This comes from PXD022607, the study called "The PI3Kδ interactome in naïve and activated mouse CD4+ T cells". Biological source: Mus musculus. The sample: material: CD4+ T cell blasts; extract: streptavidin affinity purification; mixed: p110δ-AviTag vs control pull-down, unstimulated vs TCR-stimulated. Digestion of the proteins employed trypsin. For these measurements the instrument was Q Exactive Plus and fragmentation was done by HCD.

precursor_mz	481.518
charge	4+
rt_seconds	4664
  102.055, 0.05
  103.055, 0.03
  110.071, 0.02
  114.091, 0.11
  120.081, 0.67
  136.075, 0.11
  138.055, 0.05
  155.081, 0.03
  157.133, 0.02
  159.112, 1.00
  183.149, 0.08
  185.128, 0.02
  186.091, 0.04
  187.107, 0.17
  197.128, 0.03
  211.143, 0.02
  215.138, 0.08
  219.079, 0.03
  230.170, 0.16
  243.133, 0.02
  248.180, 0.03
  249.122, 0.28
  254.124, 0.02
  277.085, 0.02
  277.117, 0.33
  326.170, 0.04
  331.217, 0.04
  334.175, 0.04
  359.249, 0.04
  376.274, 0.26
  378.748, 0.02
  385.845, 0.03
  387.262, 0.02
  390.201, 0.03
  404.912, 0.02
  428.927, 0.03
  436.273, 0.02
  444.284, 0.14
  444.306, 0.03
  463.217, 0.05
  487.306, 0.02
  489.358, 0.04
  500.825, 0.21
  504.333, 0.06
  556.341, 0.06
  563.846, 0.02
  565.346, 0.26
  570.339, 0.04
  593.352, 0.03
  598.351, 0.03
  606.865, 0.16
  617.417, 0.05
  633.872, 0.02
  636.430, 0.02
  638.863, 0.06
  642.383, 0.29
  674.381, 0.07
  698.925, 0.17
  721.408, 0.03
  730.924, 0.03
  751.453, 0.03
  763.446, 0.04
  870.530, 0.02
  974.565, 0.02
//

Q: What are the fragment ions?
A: 159.112 = a2 | 120.081 = imm F | 277.117 = FE internal | 642.383 = y9-CH4SO 2+ | 249.122 = FE-CO internal | 565.346 = y7 2+ | 376.274 = y1 | 500.825 = y6 2+ | 698.925 = y10-CH4SO 2+ | 187.107 = b2 | 606.865 = y8-CH4SO 2+ | 230.170 = whole tag | 444.284 = y5 2+ | 215.138 = EI-CO internal | 674.381 = y9 2+ | 504.333 = y2 | 556.341 = y7-H2O 2+ | 638.863 = y8 2+ | 102.055 = imm E | 617.417 = y3 | 463.217 = b4 | 359.249 = y1-NH3 | 334.175 = b3 | 390.201 = FEI internal | 730.924 = y10 2+ | 219.079 = AM(+15.99) internal | 277.085 = M(+15.99)E internal | 185.128 = IA internal | 387.262 = y4 2+ | 243.133 = EI internal | 157.133 = IA-CO internal | 378.748 = y4-NH3 2+ | 487.306 = y2-NH3 | 870.530 = y5-NH3

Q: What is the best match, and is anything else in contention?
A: SVFEIAM(+15.99)ELNRLQK(+229.16) (prob. 99%)